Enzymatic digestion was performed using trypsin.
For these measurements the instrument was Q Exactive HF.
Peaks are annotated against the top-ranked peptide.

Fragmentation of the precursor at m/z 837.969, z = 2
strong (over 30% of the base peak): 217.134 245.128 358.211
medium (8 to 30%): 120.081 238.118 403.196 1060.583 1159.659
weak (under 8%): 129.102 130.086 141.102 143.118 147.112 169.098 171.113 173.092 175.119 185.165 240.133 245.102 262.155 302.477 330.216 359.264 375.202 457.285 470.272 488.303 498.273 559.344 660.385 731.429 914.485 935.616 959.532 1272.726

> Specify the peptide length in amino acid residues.
16 residues in total.

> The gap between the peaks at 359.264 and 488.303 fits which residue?
The gap equals 129.039 and corresponds to glutamate (E), which has a residue mass of 129.043.

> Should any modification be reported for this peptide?
Negative.

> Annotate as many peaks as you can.
y1 +K: 147.112
y3 +LV: 359.264
y4 +E: 488.303
y5 +A: 559.344
y6 +T: 660.385
y7 +A: 731.429
y9 +DL: 959.532
y10 +T: 1060.583
y11 +V: 1159.659
y12 +I: 1272.726
b4: 403.196
y1-H2O: 129.102
y1-NH3: 130.086
b3-H2O: 238.118
b5-H2O: 498.273
a4: 375.202
PFI internal: 358.211
immonium F: 120.081

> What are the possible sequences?
GTPFIVTDLATAELVK [very strong, 98%]

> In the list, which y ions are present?
y1, y3, y4, y5, y6, y7, y9, y10, y11 and y12.

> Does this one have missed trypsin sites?
Zero missed sites.

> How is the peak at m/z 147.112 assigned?
You are looking at y1 at m/z 147.112, which corresponds to the last residue (K), charge 1+.

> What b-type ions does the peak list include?
b4.